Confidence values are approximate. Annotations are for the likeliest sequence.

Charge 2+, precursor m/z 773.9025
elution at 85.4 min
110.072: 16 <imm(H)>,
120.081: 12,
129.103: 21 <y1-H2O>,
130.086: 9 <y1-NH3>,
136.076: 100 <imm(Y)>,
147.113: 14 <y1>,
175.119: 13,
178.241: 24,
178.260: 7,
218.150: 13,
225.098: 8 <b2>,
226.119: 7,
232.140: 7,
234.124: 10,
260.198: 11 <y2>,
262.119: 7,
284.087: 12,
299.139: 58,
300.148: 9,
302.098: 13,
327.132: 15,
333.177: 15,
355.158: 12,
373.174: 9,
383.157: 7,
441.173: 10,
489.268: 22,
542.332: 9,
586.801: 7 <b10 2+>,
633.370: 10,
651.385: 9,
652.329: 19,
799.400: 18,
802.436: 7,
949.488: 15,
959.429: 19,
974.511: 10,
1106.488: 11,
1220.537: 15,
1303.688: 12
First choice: HSEYLGQMLLDLK (90%)
PTMs: none | Chemical formula: C69H111N17O21S | Calculated monoisotopic mass: 1545.7861 Da | Precursor error: +2.8 ppm | Explained intensity: 30% | Observed mass: 1545.790 Da
Further peaks fit a co-eluting peptide: YYNFC(cam)FYGVDAK/2 at m/z 773.84, with y2 218.150, b2 327.132, y3 333.177, y5 489.268, y6 652.329, y7 799.400, y8 959.429, y10 1220.537

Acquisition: Source species: Moorella thermoacetica ATCC 39073. Conditions of this sample: strain: ATCC 39073. Protein cleavage by trypsin. MS instrument: Orbitrap Fusion Lumos | fragmentation: HCD.